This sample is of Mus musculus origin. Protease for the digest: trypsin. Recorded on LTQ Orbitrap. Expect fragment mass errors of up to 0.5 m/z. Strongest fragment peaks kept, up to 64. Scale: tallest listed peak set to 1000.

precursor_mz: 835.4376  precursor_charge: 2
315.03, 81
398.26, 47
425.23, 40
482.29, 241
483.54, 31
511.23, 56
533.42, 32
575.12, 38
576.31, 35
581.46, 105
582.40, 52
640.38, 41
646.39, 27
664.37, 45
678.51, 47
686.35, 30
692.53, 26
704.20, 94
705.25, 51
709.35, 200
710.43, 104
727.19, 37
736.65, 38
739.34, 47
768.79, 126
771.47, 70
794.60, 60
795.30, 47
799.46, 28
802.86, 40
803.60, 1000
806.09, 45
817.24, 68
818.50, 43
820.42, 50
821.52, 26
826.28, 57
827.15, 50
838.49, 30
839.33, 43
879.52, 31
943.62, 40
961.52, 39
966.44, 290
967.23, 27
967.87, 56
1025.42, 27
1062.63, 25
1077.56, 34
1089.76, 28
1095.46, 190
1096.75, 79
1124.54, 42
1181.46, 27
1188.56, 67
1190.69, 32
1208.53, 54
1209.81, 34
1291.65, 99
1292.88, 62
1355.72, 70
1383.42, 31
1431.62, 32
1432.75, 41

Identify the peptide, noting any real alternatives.
KADM(ox)LEKEQVGHIR
Confidence: near certain

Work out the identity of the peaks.
- y3, 425.23
- y4, 482.29
- y5, 581.46
- y6, 709.35
- y7, 838.49
- y8, 966.44
- y9, 1095.46
- y10, 1208.53
- y11, 1355.72
- y13++, 771.47
- b3, 315.03
- b5, 575.12
- b6, 704.20
- b8, 961.52
- b10, 1188.56
- y7-H2O, 820.42
- y9-H2O, 1077.56
- y10-H2O, 1190.69
- b6-H2O, 686.35
- y5 isotope, 582.40
- b6 isotope, 705.25
- y6 isotope, 710.43
- y7-H2O isotope, 821.52

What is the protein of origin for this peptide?
Serine/threonine-protein kinase 38 (Stk38, Q91VJ4), residues 122 to 135.